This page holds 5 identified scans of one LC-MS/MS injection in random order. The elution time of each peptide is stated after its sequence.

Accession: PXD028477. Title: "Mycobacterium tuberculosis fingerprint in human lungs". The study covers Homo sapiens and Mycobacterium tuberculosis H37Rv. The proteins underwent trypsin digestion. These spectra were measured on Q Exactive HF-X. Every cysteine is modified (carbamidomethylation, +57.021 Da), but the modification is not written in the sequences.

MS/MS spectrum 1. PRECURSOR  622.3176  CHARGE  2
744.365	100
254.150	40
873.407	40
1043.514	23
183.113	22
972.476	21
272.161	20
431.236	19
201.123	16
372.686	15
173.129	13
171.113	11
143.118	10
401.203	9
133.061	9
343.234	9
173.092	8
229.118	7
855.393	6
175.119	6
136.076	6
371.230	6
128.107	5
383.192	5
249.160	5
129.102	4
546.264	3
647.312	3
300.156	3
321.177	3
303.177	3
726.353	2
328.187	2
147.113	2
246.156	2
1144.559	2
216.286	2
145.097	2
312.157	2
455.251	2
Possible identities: {"VTAVEPTDQGAR": "99%"}
Annotation:
  175.12 y1
  246.16 y2
  303.18 y3
  431.24 y4
  546.26 y5
  647.31 y6
  744.37 y7
  372.69 y7(2+)
  873.41 y8
  972.48 y9
  1043.51 y10
  1144.56 y11
  201.12 b2
  272.16 b3
  371.23 b4
  726.35 y7-18
  855.39 y8-18
  183.11 b2-18
  254.15 b3-18
  173.13 a2
  343.23 a4
  143.12 int. AV-28
  145.10 int. TA-28
  171.11 int. AV
  173.09 int. TA
  229.12 int. VE
  300.16 int. AVE
  401.20 int. TAVE
RT (min): 16.6

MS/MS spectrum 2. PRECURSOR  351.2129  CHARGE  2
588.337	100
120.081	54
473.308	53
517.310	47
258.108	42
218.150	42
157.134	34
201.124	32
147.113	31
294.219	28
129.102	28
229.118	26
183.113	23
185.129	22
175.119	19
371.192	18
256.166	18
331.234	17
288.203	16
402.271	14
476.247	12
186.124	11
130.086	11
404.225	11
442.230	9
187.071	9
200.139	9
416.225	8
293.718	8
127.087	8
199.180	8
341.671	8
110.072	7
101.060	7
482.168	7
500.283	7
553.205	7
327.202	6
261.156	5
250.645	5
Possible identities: {"LDAALAK": "99%"}
Annotation:
  147.11 y1
  218.15 y2
  331.23 y3
  402.27 y4
  473.31 y5
  588.34 y6
  229.12 b2
  371.19 b4
  129.10 y1-18
  130.09 y1-17
  200.14 y2-18
  201.12 a2
  157.13 int. AL-28
  185.13 int. AL
  187.07 int. DA
  256.17 int. AAL
  258.11 int. DAA
  327.20 int. AALA
RT (min): 18.5

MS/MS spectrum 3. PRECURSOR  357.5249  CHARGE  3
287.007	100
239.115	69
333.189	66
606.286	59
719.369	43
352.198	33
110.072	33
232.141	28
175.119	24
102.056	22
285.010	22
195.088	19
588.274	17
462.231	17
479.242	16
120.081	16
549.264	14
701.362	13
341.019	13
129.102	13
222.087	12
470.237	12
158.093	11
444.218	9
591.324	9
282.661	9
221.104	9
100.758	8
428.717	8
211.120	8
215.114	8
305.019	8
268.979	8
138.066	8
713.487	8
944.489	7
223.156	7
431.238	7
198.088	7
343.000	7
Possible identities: {"LTHIGSETGR": "99%"}
Annotation:
  175.12 y1
  232.14 y2
  333.19 y3
  462.23 y4
  549.26 y5
  606.29 y6
  719.37 y7
  428.72 y8(2+)
  479.24 y9(2+)
  352.20 b3
  158.09 y1-17
  215.11 y2-17
  444.22 y4-18
  588.27 y6-18
  701.36 y7-18
  470.24 y9-18(2+)
  591.32 b6-18
  211.12 int. TH-28
  221.10 int. TH-18
  239.12 int. TH
  102.06 imm(E)
  110.07 imm(H)
RT (min): 14.4

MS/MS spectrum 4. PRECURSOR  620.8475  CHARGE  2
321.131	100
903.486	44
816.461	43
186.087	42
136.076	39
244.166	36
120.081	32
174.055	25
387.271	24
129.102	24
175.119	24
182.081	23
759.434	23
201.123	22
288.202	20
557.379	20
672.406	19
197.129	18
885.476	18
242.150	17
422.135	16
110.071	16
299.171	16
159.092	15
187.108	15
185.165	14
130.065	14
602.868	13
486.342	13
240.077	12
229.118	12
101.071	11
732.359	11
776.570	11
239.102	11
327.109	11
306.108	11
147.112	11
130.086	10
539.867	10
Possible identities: {"[Gln->pyro-Glu]-QILSGSDAVVLR": "99%"}
Annotation:
  175.12 y1
  288.20 y2
  387.27 y3
  486.34 y4
  557.38 y5
  672.41 y6
  759.43 y7
  816.46 y8
  903.49 y9
  885.48 y9-18
  197.13 a2
  101.07 imm(Q)
RT (min): 62.8

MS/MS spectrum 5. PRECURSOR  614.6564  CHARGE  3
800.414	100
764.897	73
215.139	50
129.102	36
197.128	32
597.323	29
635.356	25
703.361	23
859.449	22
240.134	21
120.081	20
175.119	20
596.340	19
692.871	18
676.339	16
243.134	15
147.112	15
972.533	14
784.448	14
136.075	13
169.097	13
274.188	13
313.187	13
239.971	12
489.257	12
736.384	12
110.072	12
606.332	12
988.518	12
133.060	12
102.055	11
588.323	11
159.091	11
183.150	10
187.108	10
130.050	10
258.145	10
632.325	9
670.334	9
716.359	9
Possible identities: {"ELAGSDSLREPVVWQR": "99%"}
Annotation:
  175.12 y1
  489.26 y3
  588.32 y4
  784.45 y6
  635.36 y10(2+)
  692.87 y11(2+)
  736.38 y12(2+)
  764.90 y13(2+)
  800.41 y14(2+)
  243.13 b2
  102.06 a1
  215.14 a2
  197.13 int. PV
  159.09 imm(W)
RT (min): 41.1